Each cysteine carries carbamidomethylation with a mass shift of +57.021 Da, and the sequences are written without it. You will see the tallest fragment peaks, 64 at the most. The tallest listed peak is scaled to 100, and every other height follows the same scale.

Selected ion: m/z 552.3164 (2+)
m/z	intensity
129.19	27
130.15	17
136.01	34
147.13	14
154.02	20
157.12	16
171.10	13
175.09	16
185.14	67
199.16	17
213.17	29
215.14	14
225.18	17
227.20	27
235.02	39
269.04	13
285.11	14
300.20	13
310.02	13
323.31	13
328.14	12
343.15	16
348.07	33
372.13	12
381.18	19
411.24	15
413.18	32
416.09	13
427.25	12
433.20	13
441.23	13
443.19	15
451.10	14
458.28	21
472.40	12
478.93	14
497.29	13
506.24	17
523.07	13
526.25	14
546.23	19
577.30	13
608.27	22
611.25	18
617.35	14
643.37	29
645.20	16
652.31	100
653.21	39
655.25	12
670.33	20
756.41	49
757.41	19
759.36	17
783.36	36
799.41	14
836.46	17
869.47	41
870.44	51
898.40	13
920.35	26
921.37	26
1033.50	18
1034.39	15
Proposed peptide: SM[+15.9949]LINALLGR - 0.99
Formula: C47H86N14O14S | Error: +1.3 ppm | Explained intensity: 24% | Bonds covered: 6 of 9 | Organism: Trichodesmium erythraeum | Precursor neutral mass: 1102.618 Da
Annotation:
129.19	27	n/a
130.15	17	n/a
136.01	34	n/a
147.13	14	n/a
154.02	20	n/a
157.12	16	y1-H2O
171.10	13	n/a
175.09	16	y1
185.14	67	n/a
199.16	17	n/a
213.17	29	n/a
215.14	14	n/a
225.18	17	n/a
227.20	27	n/a
235.02	39	b2
269.04	13	n/a
285.11	14	n/a
300.20	13	n/a
310.02	13	n/a
323.31	13	n/a
328.14	12	y3-NH3
343.15	16	n/a
348.07	33	b3
372.13	12	n/a
381.18	19	n/a
411.24	15	n/a
413.18	32	n/a
416.09	13	n/a
427.25	12	n/a
433.20	13	a4
441.23	13	y4-NH3
443.19	15	b4-H2O
451.10	14	n/a
458.28	21	y4
472.40	12	n/a
478.93	14	n/a
497.29	13	n/a
506.24	17	n/a
523.07	13	n/a
526.25	14	n/a
546.23	19	n/a
577.30	13	n/a
608.27	22	n/a
611.25	18	n/a
617.35	14	n/a
643.37	29	y6
645.20	16	n/a
652.31	100	n/a
653.21	39	n/a
655.25	12	n/a
670.33	20	n/a
756.41	49	y7
757.41	19	y7 isotope
759.36	17	b7
783.36	36	n/a
799.41	14	n/a
836.46	17	n/a
869.47	41	y8
870.44	51	n/a
898.40	13	n/a
920.35	26	n/a
921.37	26	n/a
1033.50	18	n/a
1034.39	15	n/a

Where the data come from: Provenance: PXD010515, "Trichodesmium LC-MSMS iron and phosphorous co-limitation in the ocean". Sampled organism(s): Trichodesmium erythraeum IMS101. Recorded for this sample: strain: IMS101. Proteins were digested with trypsin. Instrument: Orbitrap Fusion. Fragment masses are of low resolution, good to about 0.5 m/z.